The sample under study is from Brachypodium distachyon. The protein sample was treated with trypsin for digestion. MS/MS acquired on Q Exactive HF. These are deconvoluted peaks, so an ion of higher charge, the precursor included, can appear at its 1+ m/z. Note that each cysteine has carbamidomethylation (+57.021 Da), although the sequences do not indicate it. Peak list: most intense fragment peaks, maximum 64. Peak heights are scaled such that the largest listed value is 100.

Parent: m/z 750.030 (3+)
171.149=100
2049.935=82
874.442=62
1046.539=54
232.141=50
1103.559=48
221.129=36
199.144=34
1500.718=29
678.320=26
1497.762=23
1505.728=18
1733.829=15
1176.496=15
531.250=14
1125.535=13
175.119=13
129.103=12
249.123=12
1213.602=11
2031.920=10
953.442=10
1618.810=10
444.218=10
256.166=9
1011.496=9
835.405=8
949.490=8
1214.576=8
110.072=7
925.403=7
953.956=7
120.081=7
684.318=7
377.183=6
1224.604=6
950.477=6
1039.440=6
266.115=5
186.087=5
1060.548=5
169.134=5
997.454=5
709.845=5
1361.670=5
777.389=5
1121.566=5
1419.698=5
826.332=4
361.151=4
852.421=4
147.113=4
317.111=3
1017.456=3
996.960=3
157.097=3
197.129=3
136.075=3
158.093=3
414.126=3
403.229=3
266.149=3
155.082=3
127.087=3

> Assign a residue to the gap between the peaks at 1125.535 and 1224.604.
For a gap of 99.069, the match is valine (V), with residue mass 99.068.

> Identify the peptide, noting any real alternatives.
VVGSGDDLSGHVNHPVFSPDGR
Confidence in the match: high

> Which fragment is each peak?
y1 at 175.119, y2 at 232.141, y4 at 444.218, y5 at 531.250, y6 at 678.320, y7 at 777.389, y8 at 874.442, y9 at 1011.496, y10 at 1125.535, y11 at 1224.604, y12 at 1361.670, y13^2 at 709.845, y14 at 1505.728, y15 at 1618.810, y16 at 1733.829, y18^2 at 953.442, y19^2 at 996.960, y20 at 2049.935, b2 at 199.144, b3 at 256.166, y1-NH3 at 158.093, y20-H2O at 2031.920, a2 at 171.149, int VG-CO at 129.103, int VG at 157.097, int PV-CO at 169.134, int PV at 197.129, int GSGD at 317.111, immonium H at 110.072, immonium F at 120.081, y19^2 isotope at 997.454

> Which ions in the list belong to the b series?
b2 and b3.